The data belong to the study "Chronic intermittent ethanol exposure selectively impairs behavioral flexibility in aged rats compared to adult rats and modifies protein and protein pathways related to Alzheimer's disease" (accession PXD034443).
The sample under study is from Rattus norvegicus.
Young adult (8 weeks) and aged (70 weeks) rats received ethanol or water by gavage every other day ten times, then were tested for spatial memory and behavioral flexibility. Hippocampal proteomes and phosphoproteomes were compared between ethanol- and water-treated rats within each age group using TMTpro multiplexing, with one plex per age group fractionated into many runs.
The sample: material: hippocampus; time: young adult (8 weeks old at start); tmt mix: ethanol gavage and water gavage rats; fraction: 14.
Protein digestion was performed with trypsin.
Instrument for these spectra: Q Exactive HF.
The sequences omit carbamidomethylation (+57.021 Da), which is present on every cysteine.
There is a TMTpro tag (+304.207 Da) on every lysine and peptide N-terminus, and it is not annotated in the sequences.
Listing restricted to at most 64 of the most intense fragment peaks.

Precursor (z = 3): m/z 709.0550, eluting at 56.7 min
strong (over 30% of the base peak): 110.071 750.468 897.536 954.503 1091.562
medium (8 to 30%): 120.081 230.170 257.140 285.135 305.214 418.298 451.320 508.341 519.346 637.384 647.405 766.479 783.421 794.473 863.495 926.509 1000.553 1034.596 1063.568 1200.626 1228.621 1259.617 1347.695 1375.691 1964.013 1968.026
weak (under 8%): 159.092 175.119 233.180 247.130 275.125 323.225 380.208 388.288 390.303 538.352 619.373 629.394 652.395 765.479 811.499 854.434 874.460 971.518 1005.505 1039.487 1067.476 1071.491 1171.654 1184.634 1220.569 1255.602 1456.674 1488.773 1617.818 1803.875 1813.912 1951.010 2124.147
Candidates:
1. ITQFCHHFLEGK, 99%
Elemental formula: C85[13C]14H151N21[15N]4O24S
Theoretical neutral mass: 2124.1436 Da
Precursor mass error: -0.2 ppm
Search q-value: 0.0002
Species: Rattus norvegicus
Precursor neutral mass: 2124.143 Da
Order not fixed by the main ion series: none
Fragment matches: 110.071 (imm H) | 120.081 (imm F) | 247.130 (internal HH-CO) | 257.140 (internal HF-CO) | 275.125 (internal HH) | 285.135 (internal HF) | 305.214 (tag ion) | 390.303 (a1) | 418.298 (b1) | 451.320 (y1) | 508.341 (y2) | 519.346 (b2) | 619.373 (y3-H2O) | 629.394 (b3-H2O) | 637.384 (y3) | 647.405 (b3) | 750.468 (y4) | 766.479 (a4) | 794.473 (b4) | 854.434 (y11++) | 897.536 (y5) | 926.509 (a5) | 954.503 (b5) | 1034.596 (y6) | 1063.568 (a6) | 1091.562 (b6) | 1171.654 (y7) | 1200.626 (a7) | 1228.621 (b7) | 1347.695 (a8) | 1375.691 (b8) | 1488.773 (b9) | 1617.818 (b10)